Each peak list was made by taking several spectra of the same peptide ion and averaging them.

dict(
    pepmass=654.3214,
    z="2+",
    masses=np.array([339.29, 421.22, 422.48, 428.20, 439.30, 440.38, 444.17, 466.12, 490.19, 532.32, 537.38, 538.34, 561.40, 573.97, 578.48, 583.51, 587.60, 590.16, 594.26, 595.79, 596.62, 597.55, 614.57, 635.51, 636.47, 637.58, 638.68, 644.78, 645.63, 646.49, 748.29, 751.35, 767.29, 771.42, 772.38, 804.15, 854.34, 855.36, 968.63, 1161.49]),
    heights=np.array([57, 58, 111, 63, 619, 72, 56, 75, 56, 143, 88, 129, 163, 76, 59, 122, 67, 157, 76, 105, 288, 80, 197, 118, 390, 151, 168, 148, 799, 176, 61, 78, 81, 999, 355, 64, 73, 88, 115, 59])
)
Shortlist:
- KLNT(ph)PLGNNEK (very strong)
Matched intensity: 51%
Fragment annotation:
ion	m/z
y7	771.42
prec-H2O 2+	645.63
b4-H3PO4	439.30
y7 isotope	772.38
y5	561.40
b10-H3PO4 2+	532.32
y9-H3PO4	968.63
b4	537.38
y8-H3PO4	854.34
b4-H3PO4 isotope	440.38
b3-NH3	339.29

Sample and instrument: Species sampled: Plasmodium falciparum. The technique used to fragment the peptides was CID. Expect fragment mass errors of up to 0.5 m/z.